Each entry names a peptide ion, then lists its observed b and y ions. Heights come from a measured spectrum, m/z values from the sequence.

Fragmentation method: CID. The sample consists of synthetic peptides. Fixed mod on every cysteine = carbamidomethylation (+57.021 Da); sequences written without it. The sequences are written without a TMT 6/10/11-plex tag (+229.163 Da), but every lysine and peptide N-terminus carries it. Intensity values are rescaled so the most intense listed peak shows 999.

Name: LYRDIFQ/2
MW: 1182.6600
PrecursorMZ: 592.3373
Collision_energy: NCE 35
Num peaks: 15
294.1448 90 y2
343.2543 80 b1
389.2265 999 b4^2
407.2289 20 y3
421.2138 150 y6^2
445.7685 240 b5^2
506.3176 90 b2
519.3027 390 b6^2
522.2559 20 y4
662.4187 20 b3
678.3569 20 y5
777.4457 70 b4
841.4203 120 y6
890.5297 60 b5
1037.5981 120 b6

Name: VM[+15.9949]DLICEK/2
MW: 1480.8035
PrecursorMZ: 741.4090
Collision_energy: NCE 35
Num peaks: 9
329.2386 111 b1
376.2757 222 y1
591.3010 555 b3
665.3490 333 y3
778.4330 111 y4
817.4691 111 b5
891.5171 999 y5
1106.5424 111 b7
1153.5795 111 y7

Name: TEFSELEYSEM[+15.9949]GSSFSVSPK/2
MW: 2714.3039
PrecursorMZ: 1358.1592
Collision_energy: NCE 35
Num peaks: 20
460.2605 200 b2
473.3285 799 y2
560.3605 799 y3
607.3289 200 b3
659.4290 200 y4
694.3609 100 b4
746.4610 200 y5
823.4035 500 b5
893.5294 200 y6
936.4876 500 b6
980.5614 200 y7
1065.5302 999 b7
1067.5934 300 y8
1124.6149 200 y9
1228.5935 599 b8
1271.6503 300 y10
1315.6255 200 b9
1444.6681 300 b10
1487.7250 100 y12
1650.7882 200 y13

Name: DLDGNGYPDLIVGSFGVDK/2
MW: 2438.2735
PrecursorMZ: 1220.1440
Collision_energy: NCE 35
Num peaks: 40
345.1971 40 b1
376.2757 340 y1
458.2812 60 b2
491.3027 110 y2
573.3082 899 b3
590.3711 40 y3
630.3297 50 b4
632.3792 10 y10^2
647.3926 170 y4
744.3726 170 b5
794.4610 170 y5
801.3940 250 b6
819.9507 20 y13^2
848.4614 10 y14^2
881.4930 150 y6
905.4828 20 y15^2
938.5145 729 y7
964.4573 999 b7
991.5071 20 y17^2
1037.5829 539 y8
1048.0491 40 y18^2
1061.5101 30 b8
1150.6670 240 y9
1176.5371 729 b9
1263.7510 679 y10
1289.6211 230 b10
1378.7780 50 y11
1402.7052 360 b11
1475.8307 939 y12
1501.7736 380 b12
1558.7950 70 b13
1638.8940 60 y13
1645.8270 70 b14
1695.9155 140 y14
1792.8955 50 b15
1809.9584 30 y15
1849.9170 100 b16
1866.9799 529 y16
1948.9854 60 b17
1982.0068 30 y17

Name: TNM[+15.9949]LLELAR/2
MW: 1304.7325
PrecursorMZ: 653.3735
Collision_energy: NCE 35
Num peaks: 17
246.1561 42 y2
301.1870 14 y5^2
331.2179 125 b1
359.2401 763 y3
431.2468 28 y7^2
445.2608 111 b2
488.2827 125 y4
592.2962 125 b3
601.3668 250 y5
705.3802 208 b4
714.4509 97 y6
818.4644 222 b5
861.4863 55 y7
947.5070 999 b6
975.5292 153 y8
1060.5909 236 b7
1131.6282 361 b8

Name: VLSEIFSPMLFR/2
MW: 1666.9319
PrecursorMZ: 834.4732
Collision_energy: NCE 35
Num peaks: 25
322.1874 30 y2
329.2386 420 b1
375.7020 30 y6^2
435.2714 30 y3
442.3227 330 b2
505.7782 60 y8^2
529.3547 180 b3
566.3119 10 y4
570.2995 20 y9^2
613.8156 10 y10^2
658.3973 719 b4
663.3647 330 y5
670.3575 20 y11^2
750.3967 390 y6
771.4814 609 b5
897.4651 500 y7
918.5498 400 b6
1005.5818 549 b7
1010.5492 749 y8
1139.5918 270 y9
1226.6238 799 y10
1233.6750 170 b9
1339.7079 999 y11
1346.7592 130 b10
1493.8275 120 b11

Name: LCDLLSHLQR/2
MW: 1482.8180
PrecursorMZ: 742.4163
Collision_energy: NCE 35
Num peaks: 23
303.1775 10 y2
343.2543 160 b1
377.2219 70 y6^2
416.2616 20 y3
491.2774 20 y8^2
503.2849 60 b2
534.7891 90 b7^2
553.3205 110 y4
571.2928 30 y9^2
591.3311 40 b8^2
618.3119 999 b3
640.3525 130 y5
655.3604 220 b9^2
731.3959 110 b4
753.4366 120 y6
844.4800 240 b5
866.5207 909 y7
931.5120 150 b6
981.5476 70 y8
1068.5709 100 b7
1141.5782 290 y9
1181.6550 120 b8
1309.7136 240 b9